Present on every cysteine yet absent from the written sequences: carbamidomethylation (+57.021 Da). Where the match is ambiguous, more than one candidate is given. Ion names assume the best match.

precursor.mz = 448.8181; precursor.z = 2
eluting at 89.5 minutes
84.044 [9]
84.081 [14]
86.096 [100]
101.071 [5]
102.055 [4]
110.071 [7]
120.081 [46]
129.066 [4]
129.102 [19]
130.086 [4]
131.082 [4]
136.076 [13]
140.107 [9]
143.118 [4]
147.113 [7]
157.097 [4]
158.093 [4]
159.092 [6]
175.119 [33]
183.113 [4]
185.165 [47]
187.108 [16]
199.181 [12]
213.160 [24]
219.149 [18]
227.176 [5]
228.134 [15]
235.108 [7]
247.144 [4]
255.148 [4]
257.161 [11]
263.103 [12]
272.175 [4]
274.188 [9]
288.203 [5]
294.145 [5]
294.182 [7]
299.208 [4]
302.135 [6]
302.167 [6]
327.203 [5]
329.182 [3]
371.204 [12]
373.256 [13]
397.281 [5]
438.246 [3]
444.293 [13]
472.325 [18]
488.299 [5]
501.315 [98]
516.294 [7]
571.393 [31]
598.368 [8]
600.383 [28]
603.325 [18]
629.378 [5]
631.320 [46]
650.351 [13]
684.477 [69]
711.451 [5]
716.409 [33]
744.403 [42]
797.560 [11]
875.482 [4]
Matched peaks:
175.119	y1
288.203	y2
472.325	y3
571.393	y4
684.477	y5
797.560	y6
213.160	b2
158.093	y1-NH3
185.165	a2
397.281	int LVK(prop)
86.096	imm. L/I
Peptide call: VLLVK(prop)IR (confidence 90%)
Modifications: propionylation on K5
Formula: C43H81N11O9
Calculated mass: 895.6219 Da
Backbone bonds with an ion: 6 of 6
Neutral mass: 895.622 Da

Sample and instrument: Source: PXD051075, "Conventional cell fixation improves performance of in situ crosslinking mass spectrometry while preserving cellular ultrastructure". The study's record names Escherichia coli and Homo sapiens. Conditions of this sample: strain: A549; material: cells; treatment: no fixation; dose: 1 mM labeling reagent; time: 30 min labeling; medium: Ham's F-12K with 10% FBS. Protein digestion was performed with trypsin. Acquired on Orbitrap Eclipse with HCD.